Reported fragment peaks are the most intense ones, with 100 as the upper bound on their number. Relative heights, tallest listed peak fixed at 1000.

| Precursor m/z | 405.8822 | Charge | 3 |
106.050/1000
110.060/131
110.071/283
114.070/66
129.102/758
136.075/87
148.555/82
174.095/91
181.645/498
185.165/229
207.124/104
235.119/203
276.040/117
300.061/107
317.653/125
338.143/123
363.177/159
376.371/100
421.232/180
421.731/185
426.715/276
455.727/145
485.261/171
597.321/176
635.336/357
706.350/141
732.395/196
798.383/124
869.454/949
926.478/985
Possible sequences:
1. KYTELPHGAIS (prob. 95%)
Modified residues: none
Formula: C55H86N14O17
Explained intensity: 56%
Cleavages seen: 5 of 10
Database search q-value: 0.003
Source protein: dCTP pyrophosphatase 1 (DCTPP1, Q9H773)
Location: 140-150
Measured neutral mass: 1214.625 Da
Order taken from the database: K1-L5, A9-I10
Assigned peaks: {"y1": 106.050, "imm H": 110.071, "imm Y": 136.075, "int(PH-CO)": 207.124, "int(PH)": 235.119, "int(PHGA)": 363.177, "b7-NH3²⁺": 426.715, "b5": 635.336, "b6": 732.395, "b7": 869.454, "b8": 926.478}

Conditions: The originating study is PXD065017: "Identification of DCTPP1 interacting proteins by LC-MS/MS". Sample source (organism): Homo sapiens. Conditions of this sample: strain: HTR-8/SVneo; material: cell lysate; treatment: anti-HA immunoprecipitation; extract: anti-HA immunoprecipitate, in-gel tryptic digest. The digestion used trypsin. The experiment used Orbitrap Eclipse as its mass spectrometer. The peak lists were processed by MaxQuant, which moves fragments of known charge to their 1+ m/z.